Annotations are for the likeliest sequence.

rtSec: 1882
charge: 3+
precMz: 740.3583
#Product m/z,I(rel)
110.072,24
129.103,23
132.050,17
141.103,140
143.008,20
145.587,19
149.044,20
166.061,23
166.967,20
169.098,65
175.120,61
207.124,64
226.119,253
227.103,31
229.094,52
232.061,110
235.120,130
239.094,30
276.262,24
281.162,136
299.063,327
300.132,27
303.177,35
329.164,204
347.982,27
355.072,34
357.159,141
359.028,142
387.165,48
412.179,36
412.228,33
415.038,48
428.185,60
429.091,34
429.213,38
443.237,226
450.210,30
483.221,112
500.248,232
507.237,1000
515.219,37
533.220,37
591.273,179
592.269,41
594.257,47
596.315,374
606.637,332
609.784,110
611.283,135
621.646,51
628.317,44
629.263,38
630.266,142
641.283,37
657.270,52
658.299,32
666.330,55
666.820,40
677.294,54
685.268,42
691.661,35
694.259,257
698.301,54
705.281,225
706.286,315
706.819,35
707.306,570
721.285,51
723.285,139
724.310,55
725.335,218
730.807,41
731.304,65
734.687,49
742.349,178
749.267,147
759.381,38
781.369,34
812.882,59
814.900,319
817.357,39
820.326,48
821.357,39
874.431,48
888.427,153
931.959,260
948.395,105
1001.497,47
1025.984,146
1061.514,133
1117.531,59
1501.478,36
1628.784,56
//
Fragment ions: [(110.07, "immonium H"), (129.10, "y1-18"), (141.10, "a2"), (169.10, "b2"), (226.12, "b3"), (329.16, "a4"), (357.16, "b4"), (412.23, "y4"), (450.21, "internal-PSHGA"), (591.27, "b6"), (596.32, "y6"), (609.78, "b12(2+)"), (666.33, "b13(2+)"), (734.69, "p-17(3+)"), (814.90, "y15(2+)"), (817.36, "b8"), (874.43, "y16-18(2+)"), (888.43, "y8"), (931.96, "y17(2+)"), (1001.50, "y9"), (1025.98, "y19(2+)"), (1061.51, "y20(2+)"), (1628.78, "y15")]
Ranking:
* PAGMPHPETGKDLYEPSHGAK: 99%
PTMs: none | Formula: C97H147N27O31S | Calculated mass: 2218.0477 Da | Precursor mass error: +2.4 ppm | Intensity explained: 29% | Bonds covered: 10 of 20 | Protein match: Bifunctional 3'-phosphoadenosine 5'-phosphosulfate synthase 1 (PAPSS1, O43252) | Location: 524-544 | Organism: Homo sapiens | Measured neutral mass: 2218.053 Da

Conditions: The biological source of the sample is Homo sapiens. These are HCD spectra.